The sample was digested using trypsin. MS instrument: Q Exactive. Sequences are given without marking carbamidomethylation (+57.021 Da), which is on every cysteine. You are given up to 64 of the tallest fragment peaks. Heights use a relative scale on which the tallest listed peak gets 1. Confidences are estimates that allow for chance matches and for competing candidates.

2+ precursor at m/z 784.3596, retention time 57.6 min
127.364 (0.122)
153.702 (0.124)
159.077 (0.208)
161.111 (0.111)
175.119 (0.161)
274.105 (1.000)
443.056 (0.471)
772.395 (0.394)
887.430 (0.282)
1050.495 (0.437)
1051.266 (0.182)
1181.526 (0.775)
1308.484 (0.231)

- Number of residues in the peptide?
  The peptide has 13 residues.

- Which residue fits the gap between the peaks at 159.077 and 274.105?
  Measured gap 115.028 versus residue mass 115.027: a match to aspartate (D).

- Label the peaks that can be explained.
  159.077 b2+, 175.119 y1+, 274.105 b3+, 772.395 y6+, 887.430 y7+, 1050.495 y8+, 1181.526 y9+

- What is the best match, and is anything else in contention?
  TGDIMYDASLYYR, probability 0.99

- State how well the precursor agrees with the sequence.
  A theoretical m/z of 784.3585 puts the error at +1.4 ppm.